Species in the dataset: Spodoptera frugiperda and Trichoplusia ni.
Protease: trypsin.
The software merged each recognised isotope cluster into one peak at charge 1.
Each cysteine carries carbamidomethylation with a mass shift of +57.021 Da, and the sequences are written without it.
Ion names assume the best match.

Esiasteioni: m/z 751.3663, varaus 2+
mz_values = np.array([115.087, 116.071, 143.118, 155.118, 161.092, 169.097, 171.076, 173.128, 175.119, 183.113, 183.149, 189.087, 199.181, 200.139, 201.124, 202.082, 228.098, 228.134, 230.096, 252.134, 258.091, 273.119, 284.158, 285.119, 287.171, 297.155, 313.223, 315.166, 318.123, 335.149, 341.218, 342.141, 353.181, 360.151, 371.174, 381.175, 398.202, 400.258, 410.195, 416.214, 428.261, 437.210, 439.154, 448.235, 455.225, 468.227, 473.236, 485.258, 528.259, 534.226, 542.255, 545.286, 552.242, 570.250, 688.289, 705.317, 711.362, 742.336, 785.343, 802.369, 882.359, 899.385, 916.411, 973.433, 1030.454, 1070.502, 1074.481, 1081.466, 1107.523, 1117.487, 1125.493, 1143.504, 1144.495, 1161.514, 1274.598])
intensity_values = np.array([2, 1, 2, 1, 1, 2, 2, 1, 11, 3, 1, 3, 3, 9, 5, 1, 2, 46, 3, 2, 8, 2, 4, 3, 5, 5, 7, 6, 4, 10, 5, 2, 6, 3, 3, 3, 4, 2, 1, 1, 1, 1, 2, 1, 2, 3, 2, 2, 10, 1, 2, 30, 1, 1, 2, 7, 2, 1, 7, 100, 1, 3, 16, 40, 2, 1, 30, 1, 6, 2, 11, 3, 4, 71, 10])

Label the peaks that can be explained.
y1 +R 175.12
y2 +C 335.15
y3 +I 448.24
y4 +P 545.29
y5 +C 705.32
y6 +P 802.37
y7 +N 916.41
y8 +G 973.43
y9 +T 1074.48
y10 +S 1161.51
y11 +I 1274.60
b3 +GGI 228.13
b4 +I 341.22
y2-NH3 318.12
y4-NH3 528.26
y5-NH3 688.29
y6-NH3 785.34
y7-NH3 899.39
y10-H2O 1143.50
y10-NH3 1144.50
a3 200.14
a4 313.22
ST-CO internal 161.09
ST-H2O internal 171.08
IS-CO internal 173.13
IS-H2O internal 183.11
ST internal 189.09
IS internal 201.12
PC-CO internal 230.10
PC internal 258.09
TGN internal 273.12
STGN internal 360.15
CPI internal 371.17
PCPI internal 468.23

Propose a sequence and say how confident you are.
GGIISTGNPCPICR
P(correct): 99%

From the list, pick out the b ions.
b3 and b4.

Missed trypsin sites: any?
Missed cleavages: none.

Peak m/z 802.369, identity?
That's y6 at m/z 802.369, in other words the last 6 residues (PCPICR), charge 1+.